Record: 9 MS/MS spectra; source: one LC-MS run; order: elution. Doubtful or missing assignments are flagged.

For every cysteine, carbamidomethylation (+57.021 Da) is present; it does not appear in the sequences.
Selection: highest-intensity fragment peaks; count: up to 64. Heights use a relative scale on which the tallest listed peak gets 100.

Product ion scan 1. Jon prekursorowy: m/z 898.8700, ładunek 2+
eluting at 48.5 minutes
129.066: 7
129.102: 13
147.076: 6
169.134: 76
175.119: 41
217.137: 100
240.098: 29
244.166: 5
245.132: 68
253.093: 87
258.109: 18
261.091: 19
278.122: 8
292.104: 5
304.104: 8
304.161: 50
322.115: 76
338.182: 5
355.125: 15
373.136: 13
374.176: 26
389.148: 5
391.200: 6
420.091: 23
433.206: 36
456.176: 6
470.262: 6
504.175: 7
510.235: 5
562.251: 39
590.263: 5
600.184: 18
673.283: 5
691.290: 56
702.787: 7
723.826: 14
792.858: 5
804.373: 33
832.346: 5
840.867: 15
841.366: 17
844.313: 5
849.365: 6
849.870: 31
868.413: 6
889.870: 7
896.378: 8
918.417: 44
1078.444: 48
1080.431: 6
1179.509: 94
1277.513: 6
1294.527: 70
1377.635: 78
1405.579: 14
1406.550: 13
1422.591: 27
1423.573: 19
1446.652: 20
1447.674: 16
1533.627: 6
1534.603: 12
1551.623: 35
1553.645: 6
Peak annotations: {"y1 +R": 175.119, "y2 +E": 304.161, "y3 +E": 433.206, "y4 +E": 562.251, "y5 +E": 691.290, "y6 +L": 804.373, "y7 +N": 918.417, "y8 +C": 1078.444, "y9 +T": 1179.509, "y10 +D": 1294.527, "y11 +Q": 1422.591, "y12 +E": 1551.623, "b2 +LM": 245.132, "b3 +E": 374.176, "y5-H2O": 673.283, "y10-NH3": 1277.513, "y11-H2O++": 702.787, "y12-H2O": 1533.627, "y12-NH3": 1534.603, "a2": 217.137, "parent-NH3++": 889.870, "int(EQ-H2O)": 240.098, "int(EQ)": 258.109, "int(ME)": 261.091, "int(EQD-H2O)": 355.125, "int(EQD)": 373.136, "int(MEQ)": 389.148, "int(MEQD)": 504.175}
Likeliest peptide: LMEQDTCNLEEEER at M+1
P(correct): 75%
Other possibilities: LMEQ[Deamidated]DTCNLEEEER, probability 15%
A deamidated peptide is hard to tell from a heavier isotope of the unmodified one.
Neutral mass: 1795.725 Da (M+1 peak)

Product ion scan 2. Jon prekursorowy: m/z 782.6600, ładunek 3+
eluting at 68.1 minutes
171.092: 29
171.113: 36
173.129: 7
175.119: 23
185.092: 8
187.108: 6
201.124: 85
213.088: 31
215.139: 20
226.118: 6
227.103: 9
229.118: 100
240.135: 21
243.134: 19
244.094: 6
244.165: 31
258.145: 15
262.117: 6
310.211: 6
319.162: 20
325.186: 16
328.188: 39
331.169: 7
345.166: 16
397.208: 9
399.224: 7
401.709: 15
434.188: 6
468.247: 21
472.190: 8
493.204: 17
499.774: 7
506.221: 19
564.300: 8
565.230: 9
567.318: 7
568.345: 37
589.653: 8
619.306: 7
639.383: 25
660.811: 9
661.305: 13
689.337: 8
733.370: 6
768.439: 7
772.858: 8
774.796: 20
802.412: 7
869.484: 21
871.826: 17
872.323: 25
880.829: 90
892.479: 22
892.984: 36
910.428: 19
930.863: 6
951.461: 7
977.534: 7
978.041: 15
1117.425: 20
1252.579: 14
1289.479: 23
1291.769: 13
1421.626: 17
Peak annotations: {"y3 +GDK": 319.162, "y4 +D": 434.188, "y5 +M": 565.230, "y10": 1117.425, "y12 +GD": 1289.479, "y14++ +MQ": 774.796, "y16++ +PD": 880.829, "b2 +DL": 229.118, "b3 +V": 328.188, "b4 +A": 399.224, "y16-H2O++": 871.826, "y16-NH3++": 872.323, "b5-H2O": 468.247, "b6-H2O": 567.318, "b9-H2O": 910.428, "a2": 201.124, "int(VA)": 171.113, "int(PD-CO)": 185.092, "int(SV)": 187.108, "int(PD)": 213.088, "int(VAS-H2O)": 240.135, "int(VAS)": 258.145, "int(PDMQ)": 472.190}
Likeliest peptide: DLVASVPDMQGDGEDNHMDGDK at M+1
P(correct): 90%
Modified residues: none
Neutral mass: 2344.958 Da (M+1 peak)

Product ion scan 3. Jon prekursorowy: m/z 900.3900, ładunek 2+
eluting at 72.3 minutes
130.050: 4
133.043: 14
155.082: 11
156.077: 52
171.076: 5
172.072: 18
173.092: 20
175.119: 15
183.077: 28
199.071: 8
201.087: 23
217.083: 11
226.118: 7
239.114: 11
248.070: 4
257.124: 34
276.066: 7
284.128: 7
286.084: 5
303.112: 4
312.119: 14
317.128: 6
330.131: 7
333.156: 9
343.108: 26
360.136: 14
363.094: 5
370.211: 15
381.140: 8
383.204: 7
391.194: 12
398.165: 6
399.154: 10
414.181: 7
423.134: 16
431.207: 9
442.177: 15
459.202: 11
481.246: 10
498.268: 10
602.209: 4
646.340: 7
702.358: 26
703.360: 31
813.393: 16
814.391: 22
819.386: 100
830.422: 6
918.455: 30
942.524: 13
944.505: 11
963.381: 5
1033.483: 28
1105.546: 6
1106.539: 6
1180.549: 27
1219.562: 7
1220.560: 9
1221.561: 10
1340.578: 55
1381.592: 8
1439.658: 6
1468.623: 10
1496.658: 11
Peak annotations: {"y1 +R": 175.119, "y3 +SE": 391.194, "y7": 819.386, "y8 +V": 918.455, "y9 +D": 1033.483, "y10 +F": 1180.549, "y11 +C": 1340.578, "y12 +V": 1439.658, "y13 +G": 1496.658, "b2 +GN": 172.072, "b3 +M": 303.112, "b4 +G": 360.136, "b5 +V": 459.202, "b3-NH3": 286.084, "b4-NH3": 343.108, "b5-NH3": 442.177, "b6-NH3": 602.209, "a5": 431.207, "int(ES-H2O)": 199.071, "int(ES)": 217.083, "int(GVC)": 317.128, "int(CFD)": 423.134, "imm C(cam)": 133.043}
Likeliest peptide: GNMGVCFDVPTTESER at M+1
P(correct): 90%
Modified residues: only the fixed ones
Neutral mass: 1798.765 Da (M+1 peak)

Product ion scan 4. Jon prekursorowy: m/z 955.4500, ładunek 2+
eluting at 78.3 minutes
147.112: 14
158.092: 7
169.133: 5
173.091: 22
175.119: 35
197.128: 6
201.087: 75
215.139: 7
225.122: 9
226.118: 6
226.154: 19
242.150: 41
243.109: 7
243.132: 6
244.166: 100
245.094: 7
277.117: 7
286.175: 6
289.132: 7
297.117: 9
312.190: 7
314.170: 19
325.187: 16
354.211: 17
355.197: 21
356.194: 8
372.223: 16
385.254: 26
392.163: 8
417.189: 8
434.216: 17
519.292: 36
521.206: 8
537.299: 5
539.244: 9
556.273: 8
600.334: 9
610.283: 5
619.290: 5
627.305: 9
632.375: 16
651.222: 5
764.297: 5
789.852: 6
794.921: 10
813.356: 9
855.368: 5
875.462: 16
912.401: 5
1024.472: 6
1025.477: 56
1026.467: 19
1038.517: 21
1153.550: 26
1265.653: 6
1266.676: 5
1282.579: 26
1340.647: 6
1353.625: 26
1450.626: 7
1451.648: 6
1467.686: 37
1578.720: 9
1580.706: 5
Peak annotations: {"y1 +K": 147.112, "y2 +P": 244.166, "y3 +Q": 372.223, "y4 +F": 519.292, "y5 +I": 632.375, "y7 +NE": 875.462, "y8 +Y": 1038.517, "y9 +D": 1153.550, "y10 +E": 1282.579, "y11 +A": 1353.625, "y12 +N": 1467.686, "b2 +AE": 201.087, "b3 +I": 314.170, "b5 +QN": 556.273, "b6 +A": 627.305, "y2-H2O": 226.154, "y3-H2O": 354.211, "y3-NH3": 355.197, "y12-NH3": 1450.626, "y13-NH3": 1578.720, "y13-NH3++": 789.852, "b5-NH3": 539.244, "b6-NH3": 610.283, "a2": 173.091, "a3": 286.175, "int(EI-CO)": 215.139, "int(EI-H2O)": 225.122, "int(QP)": 226.118, "int(IQ)": 242.150, "int(QN)": 243.109, "int(EI)": 243.132, "int(IQN)": 356.194}
Likeliest peptide: AEIQNAEDYNEIFQPK at M+1
P(correct): 90%
Modified residues: none
Neutral mass: 1908.885 Da (M+1 peak)

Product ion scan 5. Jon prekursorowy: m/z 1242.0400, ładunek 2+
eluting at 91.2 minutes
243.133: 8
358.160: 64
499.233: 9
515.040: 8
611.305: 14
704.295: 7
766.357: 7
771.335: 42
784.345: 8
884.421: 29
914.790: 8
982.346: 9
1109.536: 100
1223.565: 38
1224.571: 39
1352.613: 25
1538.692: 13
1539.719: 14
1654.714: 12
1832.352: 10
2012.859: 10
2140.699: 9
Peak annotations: {"y5": 611.305, "y6 +C": 771.335, "y7 +L": 884.421, "y9 +PQ": 1109.536, "y10 +N": 1223.565, "y11 +E": 1352.613, "y12 +W": 1538.692, "b2 +IE": 243.133, "b3 +D": 358.160, "int(PQLC)": 499.233, "y10 isotope": 1224.571}
Likeliest peptide: IEDIDNEDWENPQLCSDYVK at M+1
P(correct): 85%
Other possibilities: IEDIDN[Deamidated]EDWENPQLCSDYVK, probability 5%
A deamidated peptide is hard to tell from a heavier isotope of the unmodified one.
Modified residues: only the fixed ones
Neutral mass: 2482.065 Da (M+1 peak)

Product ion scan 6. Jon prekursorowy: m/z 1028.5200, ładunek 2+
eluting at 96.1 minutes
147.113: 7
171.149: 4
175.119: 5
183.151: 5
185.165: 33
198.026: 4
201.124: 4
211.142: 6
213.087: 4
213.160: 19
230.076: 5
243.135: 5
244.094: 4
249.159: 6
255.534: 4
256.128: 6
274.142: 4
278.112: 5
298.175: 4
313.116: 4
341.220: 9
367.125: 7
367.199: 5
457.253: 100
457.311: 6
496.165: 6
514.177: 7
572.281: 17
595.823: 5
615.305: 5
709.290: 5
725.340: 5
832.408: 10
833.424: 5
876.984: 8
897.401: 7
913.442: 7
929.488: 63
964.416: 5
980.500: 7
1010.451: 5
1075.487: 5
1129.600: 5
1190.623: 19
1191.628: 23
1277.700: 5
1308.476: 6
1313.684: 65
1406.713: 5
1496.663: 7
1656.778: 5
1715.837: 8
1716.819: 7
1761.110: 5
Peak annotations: {"y1 +R": 175.119, "y4 +PNA": 457.253, "y5 +D": 572.281, "y8 +PFL": 929.488, "y10 +SL": 1129.600, "y12 +PS": 1313.684, "y16": 1715.837, "b2 +LV": 213.160, "b3 +Q": 341.220, "y17-H2O++": 913.442, "b7-H2O": 725.340, "a2": 185.165, "int(SL)": 201.124, "int(DP)": 213.087, "int(QN[Deamidated])": 244.094, "int(SLP)": 298.175}
Likeliest peptide: LVQN[Deamidated]GTEPSSLPFLDPNAR
P(correct): 90%
Modified residues: deamidation on N4
Neutral mass: 2055.025 Da

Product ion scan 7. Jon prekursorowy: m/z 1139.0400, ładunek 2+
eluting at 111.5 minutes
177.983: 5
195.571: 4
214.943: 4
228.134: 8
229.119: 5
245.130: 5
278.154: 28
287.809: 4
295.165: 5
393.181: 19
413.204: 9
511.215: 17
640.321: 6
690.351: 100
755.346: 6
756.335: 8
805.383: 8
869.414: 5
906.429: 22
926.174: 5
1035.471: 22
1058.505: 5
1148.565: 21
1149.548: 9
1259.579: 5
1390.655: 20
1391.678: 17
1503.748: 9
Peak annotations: {"y2 +MK": 278.154, "y3 +D": 393.181, "y6 +PSL": 690.351, "y7 +D": 805.383, "y8 +T": 906.429, "y9 +E": 1035.471, "y10 +L": 1148.565, "y12 +NQ": 1390.655, "y13 +L": 1503.748, "y11-NH3": 1259.579, "b5-H2O": 511.215, "b7-H2O": 755.346, "b8-NH3": 869.414, "int(LN)": 228.134, "int(DL)": 229.119, "int(PF)": 245.130, "int(DPSL)": 413.204}
Likeliest peptide: EDLNGPFLNQLETDPSLDMK at M+1
P(correct): 80%
Other possibilities: EDLN[Deamidated]GPFLNQLETDPSLDMK, probability 5%
A deamidated peptide is hard to tell from a heavier isotope of the unmodified one.
Neutral mass: 2276.065 Da (M+1 peak)

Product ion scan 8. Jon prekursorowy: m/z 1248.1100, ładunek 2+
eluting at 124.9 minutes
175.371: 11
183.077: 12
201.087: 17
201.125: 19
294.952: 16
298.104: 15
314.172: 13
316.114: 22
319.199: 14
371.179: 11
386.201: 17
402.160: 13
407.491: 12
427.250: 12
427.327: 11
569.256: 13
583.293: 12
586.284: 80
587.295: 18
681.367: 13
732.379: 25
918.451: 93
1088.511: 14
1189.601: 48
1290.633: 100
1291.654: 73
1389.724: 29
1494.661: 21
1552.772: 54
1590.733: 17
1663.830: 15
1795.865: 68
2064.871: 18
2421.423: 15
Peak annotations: {"y6": 732.379, "y8 +GE": 918.451, "y11 +GTI": 1189.601, "y12 +T": 1290.633, "y13 +V": 1389.724, "y14 +Y": 1552.772, "y16 +DQ": 1795.865, "b2 +AE": 201.087, "b3 +I": 314.172, "b6 +SNA": 586.284, "y15-NH3": 1663.830, "b2-H2O": 183.077, "b6-NH3": 569.256, "b7-H2O": 681.367, "int(IS)": 201.125}
Likeliest peptide: AEISNAIDQYVTGTIGEDEDLIK at M+1
P(correct): 90%
Modified residues: none
Neutral mass: 2494.205 Da (M+1 peak)

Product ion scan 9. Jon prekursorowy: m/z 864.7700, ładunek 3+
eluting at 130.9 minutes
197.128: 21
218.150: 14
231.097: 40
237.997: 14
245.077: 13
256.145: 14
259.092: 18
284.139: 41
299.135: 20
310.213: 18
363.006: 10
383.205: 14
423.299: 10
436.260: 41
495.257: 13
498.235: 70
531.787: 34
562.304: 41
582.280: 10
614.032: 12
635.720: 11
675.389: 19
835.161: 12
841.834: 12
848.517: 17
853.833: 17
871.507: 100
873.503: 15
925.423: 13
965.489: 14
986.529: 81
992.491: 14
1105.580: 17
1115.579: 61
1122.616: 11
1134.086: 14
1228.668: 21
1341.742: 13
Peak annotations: {"y2 +AK": 218.150, "y5 +CAL": 562.304, "y6 +L": 675.389, "y8 +PV": 871.507, "y8++": 436.260, "y9 +D": 986.529, "y10 +E": 1115.579, "y11 +L": 1228.668, "y12 +L": 1341.742, "b2 +EE": 259.092, "a2": 231.097, "int(PV)": 197.128, "int(ED)": 245.077, "int(PW-CO)": 256.145, "int(PW)": 284.139, "int(PVL)": 310.213, "int(PWV)": 383.205, "int(PVLL)": 423.299, "int(PWVD)": 498.235}
Likeliest peptide: EEPWVDPN[Deamidated]SPVLLEDPVLCALAK
P(correct): 60%
Other possibilities: EEPWVDPNSPVLLEDPVLCALAK at M+1, probability 30%
A deamidated peptide is hard to tell from a heavier isotope of the unmodified one.
Neutral mass: 2591.288 Da

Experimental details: Derived from Homo sapiens. Sample conditions: material: erythroid cells differentiated from umbilical cord blood; fraction: SCX fraction 2; method: label-free, Q Exactive. Protease used: trypsin. Acquired with HCD fragmentation.